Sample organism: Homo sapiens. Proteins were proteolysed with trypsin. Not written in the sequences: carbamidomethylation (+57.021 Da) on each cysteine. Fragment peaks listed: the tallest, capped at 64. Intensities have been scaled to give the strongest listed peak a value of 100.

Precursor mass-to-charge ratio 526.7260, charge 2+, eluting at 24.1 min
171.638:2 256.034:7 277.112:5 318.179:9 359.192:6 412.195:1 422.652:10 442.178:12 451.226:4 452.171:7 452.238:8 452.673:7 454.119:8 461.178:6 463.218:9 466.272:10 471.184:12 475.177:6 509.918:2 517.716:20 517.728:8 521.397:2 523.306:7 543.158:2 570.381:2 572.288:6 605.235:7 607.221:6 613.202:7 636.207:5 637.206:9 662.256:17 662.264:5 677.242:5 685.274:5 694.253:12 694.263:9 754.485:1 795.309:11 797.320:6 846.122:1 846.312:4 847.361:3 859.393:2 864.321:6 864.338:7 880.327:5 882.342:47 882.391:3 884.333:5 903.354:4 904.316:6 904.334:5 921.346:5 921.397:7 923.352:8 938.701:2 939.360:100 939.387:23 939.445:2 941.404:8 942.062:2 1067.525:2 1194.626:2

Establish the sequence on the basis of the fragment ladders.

Precursor m/z 526.7260 at 2+ works out to 1051.437 Da neutral mass.

Reading from the C-terminal end, the y series starts at water plus a proton (19.018):
y(n) 451.226: +432.208 = residues left unassigned
y(n) 694.263: +243.037 = Y(+79.97)
y(n) 795.309: +101.046 = T
y(n) 882.342: +87.033 = S
y(n) 939.360: +57.018 = G
Between the last y ion and the whole peptide (MH+): 113.08 = L/I

From these steps alone: LGSTY(ph)[432.208 Da]. L stands for leucine or isoleucine, which have the same mass.

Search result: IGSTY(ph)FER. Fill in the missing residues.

Gap 432.208 -> FER (432.212)
Total: 1051.438 Da calculated, 1051.437 Da from the precursor.

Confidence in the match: near certain, 99%
Peak identities: 359.192 b4 | 451.226 y3 | 461.178 y7-18^2 | 517.716 p-18^2 | 677.242 y4-17 | 694.263 y4 | 795.309 y5 | 864.321 y6-18 | 882.342 y6 | 921.346 y7-18 | 939.360 y7